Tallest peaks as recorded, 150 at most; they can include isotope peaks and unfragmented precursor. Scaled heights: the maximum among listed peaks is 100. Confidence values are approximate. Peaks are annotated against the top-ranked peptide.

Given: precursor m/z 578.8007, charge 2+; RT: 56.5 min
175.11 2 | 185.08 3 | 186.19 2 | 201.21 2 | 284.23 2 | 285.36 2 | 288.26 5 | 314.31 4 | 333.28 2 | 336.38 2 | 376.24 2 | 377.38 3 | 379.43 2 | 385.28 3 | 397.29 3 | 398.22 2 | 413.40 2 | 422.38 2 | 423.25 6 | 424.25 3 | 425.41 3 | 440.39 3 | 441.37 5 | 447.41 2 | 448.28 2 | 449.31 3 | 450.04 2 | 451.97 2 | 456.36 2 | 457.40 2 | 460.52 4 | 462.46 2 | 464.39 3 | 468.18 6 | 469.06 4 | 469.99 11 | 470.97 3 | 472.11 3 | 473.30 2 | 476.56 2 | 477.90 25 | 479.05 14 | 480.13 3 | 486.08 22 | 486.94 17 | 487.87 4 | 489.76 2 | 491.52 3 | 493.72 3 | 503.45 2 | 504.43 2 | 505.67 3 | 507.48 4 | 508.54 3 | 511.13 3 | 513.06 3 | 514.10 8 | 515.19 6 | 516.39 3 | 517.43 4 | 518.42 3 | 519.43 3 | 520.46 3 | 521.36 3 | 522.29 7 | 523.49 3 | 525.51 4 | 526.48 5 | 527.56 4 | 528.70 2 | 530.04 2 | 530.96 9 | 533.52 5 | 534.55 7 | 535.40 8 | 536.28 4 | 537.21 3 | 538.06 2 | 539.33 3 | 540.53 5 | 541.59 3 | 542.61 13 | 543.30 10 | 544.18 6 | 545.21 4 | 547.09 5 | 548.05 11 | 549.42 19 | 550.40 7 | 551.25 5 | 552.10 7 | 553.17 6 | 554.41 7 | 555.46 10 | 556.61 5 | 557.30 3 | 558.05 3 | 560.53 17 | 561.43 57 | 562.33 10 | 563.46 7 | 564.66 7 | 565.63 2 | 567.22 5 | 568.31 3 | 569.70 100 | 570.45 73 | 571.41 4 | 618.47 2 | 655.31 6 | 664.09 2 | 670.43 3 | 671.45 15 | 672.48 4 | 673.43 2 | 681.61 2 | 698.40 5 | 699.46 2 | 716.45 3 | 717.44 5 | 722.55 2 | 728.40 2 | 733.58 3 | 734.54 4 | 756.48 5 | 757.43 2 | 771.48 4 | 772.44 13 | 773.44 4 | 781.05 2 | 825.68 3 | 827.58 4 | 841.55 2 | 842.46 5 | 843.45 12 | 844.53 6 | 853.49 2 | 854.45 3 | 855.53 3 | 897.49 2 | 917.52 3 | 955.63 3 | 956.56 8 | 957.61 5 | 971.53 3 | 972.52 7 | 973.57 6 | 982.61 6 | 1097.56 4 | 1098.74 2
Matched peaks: 175.11 y1, 288.26 y2, 441.37 y3, 671.45 y5, 772.44 y6, 843.45 y7, 972.52 y8, 543.30 y9^2, 185.08 b2, 385.28 b4, 716.45 b7, 982.61 b9, 477.90 y8-H2O^2, 698.40 b7-H2O, 569.70 prec-H2O^2, 672.48 y5 13C, 699.46 b7-H2O 13C, 773.44 y6 13C, 844.53 y7 13C
First choice: ALEATTEH(+15.99)IR
ID confidence: fair

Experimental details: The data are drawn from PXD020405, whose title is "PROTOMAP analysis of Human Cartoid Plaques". Material from Homo sapiens was analysed. Conditions of this sample: material: carotid atherosclerotic plaque tissue; clinical group: carotid atherosclerosis; method: SDS-PAGE in-gel tryptic digest, label-free LC-MS/MS; fraction: gel band 1. Enzymatic digestion was performed using trypsin. Peptide fragmentation: CID. MS2 resolution: low (0.5 m/z tolerance).